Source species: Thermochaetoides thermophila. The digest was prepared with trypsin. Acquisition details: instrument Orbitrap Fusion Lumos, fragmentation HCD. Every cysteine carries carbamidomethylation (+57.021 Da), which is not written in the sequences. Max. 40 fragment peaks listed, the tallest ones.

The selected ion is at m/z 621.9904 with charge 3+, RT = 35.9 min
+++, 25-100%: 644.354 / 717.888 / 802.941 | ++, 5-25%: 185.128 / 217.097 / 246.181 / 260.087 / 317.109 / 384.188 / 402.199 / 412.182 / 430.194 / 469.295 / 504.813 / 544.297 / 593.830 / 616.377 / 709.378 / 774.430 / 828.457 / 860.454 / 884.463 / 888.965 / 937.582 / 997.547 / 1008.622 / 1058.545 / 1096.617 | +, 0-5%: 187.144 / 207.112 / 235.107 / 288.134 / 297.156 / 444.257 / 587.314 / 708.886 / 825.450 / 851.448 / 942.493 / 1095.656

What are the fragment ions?
* 616.377 = y5
* 444.257 = y7^2 +RD
* 544.297 = y9^2 +AE
* 593.830 = y10^2 +V
* 644.354 = y11^2 +T
* 717.888 = y12^2 +F
* 774.430 = y13^2 +L
* 802.941 = y14^2 +G
* 860.454 = y15^2 +D
* 888.965 = y16^2 +G
* 260.087 = b3 +SGD
* 317.109 = b4 +G
* 430.194 = b5 +L
* 708.886 = y12-18^2
* 709.378 = y12-17^2
* 851.448 = y15-18^2
* 412.182 = b5-18
* 402.199 = a5
* 185.128 = AL internal

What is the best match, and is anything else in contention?
SGDGLFTVAERDALKER
Assignment confidence: 0.99